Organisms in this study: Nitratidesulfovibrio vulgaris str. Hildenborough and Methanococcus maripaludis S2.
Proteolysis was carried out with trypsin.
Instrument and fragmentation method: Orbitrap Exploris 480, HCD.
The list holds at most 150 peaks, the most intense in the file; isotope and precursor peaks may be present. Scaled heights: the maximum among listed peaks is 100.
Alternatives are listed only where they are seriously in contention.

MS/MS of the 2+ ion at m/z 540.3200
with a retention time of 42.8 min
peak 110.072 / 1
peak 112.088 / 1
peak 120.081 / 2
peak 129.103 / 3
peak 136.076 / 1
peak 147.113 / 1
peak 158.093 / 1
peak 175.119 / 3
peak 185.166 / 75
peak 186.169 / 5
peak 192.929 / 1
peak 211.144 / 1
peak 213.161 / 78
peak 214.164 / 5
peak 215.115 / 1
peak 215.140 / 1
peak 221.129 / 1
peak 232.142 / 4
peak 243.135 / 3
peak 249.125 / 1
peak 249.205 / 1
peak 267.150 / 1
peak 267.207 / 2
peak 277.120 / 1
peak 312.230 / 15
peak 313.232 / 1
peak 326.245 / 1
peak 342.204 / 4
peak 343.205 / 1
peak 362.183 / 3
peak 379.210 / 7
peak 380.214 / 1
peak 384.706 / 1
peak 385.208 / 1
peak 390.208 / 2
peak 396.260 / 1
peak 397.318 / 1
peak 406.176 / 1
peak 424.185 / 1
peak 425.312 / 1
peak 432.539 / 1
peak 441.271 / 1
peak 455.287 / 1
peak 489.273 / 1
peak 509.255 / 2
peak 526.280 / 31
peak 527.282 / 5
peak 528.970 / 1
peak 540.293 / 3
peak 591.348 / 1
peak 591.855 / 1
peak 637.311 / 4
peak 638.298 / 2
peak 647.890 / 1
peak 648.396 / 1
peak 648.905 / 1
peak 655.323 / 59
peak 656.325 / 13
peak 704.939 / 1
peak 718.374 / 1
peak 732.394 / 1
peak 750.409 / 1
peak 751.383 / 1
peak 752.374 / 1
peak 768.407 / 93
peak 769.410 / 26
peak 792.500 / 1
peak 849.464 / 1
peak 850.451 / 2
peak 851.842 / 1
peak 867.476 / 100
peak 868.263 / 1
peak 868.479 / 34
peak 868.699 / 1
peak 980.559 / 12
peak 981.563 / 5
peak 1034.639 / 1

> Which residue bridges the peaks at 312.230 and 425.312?
Spacing 113.082 -> leucine or isoleucine (L/I), residue mass 113.084.

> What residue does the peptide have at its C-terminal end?
That is arginine (R).

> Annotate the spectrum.
175.119 y1+ +R
232.142 y2+ +G
379.210 y3+ +F
526.280 y4+ +F
655.323 y5+ +E
768.407 y6+ +L
384.706 y6++
867.476 y7+ +V
980.559 y8+ +L
213.161 b2+ +VL
312.230 b3+ +V
425.312 b4+ +L
158.093 y1-NH3+
215.115 y2-NH3+
362.183 y3-NH3+
509.255 y4-NH3+
637.311 y5-H2O+
638.298 y5-NH3+
751.383 y6-NH3+
849.464 y7-H2O+
850.451 y7-NH3+
185.166 a2+
397.318 a4+
215.140 int(LE-CO)
243.135 int(LE)
249.125 int(EF-CO)
277.120 int(EF)
326.245 int(LVL)
342.204 int(VLE)
455.287 int(LVLE)
489.273 int(VLEF)
112.088 immonium R-NH3
120.081 immonium F
186.169 a2+ M+1
214.164 b2+ M+1
313.232 b3+ M+1
343.205 int(VLE) M+1
380.214 y3+ M+1
385.208 y6++ M+1
527.282 y4+ M+1
656.325 y5+ M+1
769.410 y6+ M+1
868.479 y7+ M+1
981.563 y8+ M+1

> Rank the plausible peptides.
VLVLEFFGR
Match probability: 0.99
Could also be: nothing close

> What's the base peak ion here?
The peak at m/z 867.476 is assigned to y7+, which represents the last 7 residues (VLEFFGR), charge 1+.

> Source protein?
Oxidoreductase, FAD/iron-sulfur cluster-binding domain protein (DVU_3071, Q726N5, Nitratidesulfovibrio vulgaris), residues 360 to 368.